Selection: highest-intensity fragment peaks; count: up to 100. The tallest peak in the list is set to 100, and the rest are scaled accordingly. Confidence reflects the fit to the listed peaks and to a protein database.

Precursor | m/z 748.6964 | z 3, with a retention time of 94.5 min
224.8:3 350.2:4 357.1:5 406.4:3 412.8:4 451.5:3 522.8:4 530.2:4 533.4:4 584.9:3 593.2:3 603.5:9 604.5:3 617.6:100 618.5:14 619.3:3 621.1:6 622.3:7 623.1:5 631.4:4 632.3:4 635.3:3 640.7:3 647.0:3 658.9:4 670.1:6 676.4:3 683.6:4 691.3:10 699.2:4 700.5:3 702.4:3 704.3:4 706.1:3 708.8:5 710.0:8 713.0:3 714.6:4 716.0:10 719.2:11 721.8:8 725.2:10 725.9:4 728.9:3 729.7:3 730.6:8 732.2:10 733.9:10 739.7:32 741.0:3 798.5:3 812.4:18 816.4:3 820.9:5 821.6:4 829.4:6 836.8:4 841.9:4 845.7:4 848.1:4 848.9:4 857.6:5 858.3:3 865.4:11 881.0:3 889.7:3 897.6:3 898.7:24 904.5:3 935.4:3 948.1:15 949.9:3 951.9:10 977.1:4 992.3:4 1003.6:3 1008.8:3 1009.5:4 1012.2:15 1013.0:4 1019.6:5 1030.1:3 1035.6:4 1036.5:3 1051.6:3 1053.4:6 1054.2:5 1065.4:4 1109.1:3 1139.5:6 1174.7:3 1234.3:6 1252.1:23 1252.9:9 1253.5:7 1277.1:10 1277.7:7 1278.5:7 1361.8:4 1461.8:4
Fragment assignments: 350.2 -> b3, 357.1 -> y3-H2O, 603.5 -> y5, 604.5 -> y5 isotope, 691.3 -> b13-H2O++, 732.2 -> y6, 812.4 -> y14++ or b15-H2O++, 821.6 -> b15++, 898.7 -> y16++, 948.1 -> y17++, 1012.2 -> y18++, 1035.6 -> b19++
First choice: GYEVTAINEHGEVIEDLAER
Confidence in the match: near certain, 98%
Modified residues: none
Elemental formula: C96H150N26O36
Calculated monoisotopic mass: 2243.0706 Da
Mass error: -1.4 ppm
Bond coverage: 6 of 19
From protein: DNA-directed RNA polymerase subunit beta' (rpoC, A0A4P9C8M9)
Position in protein: 800-819
Neutral mass: 2243.067 Da
Order not fixed by the main ion series: G1-Y2, T5-I14, D16-E19

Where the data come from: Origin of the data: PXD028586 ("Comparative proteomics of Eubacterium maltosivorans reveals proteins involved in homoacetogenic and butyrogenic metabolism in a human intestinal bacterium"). Sample organism: Eubacterium maltosivorans. Conditions of this sample: material: cells; time: late exponential phase. Digestion enzyme: trypsin. Fragmentation: CID; instrument: LTQ Orbitrap. MS2 resolution: low (0.5 m/z tolerance).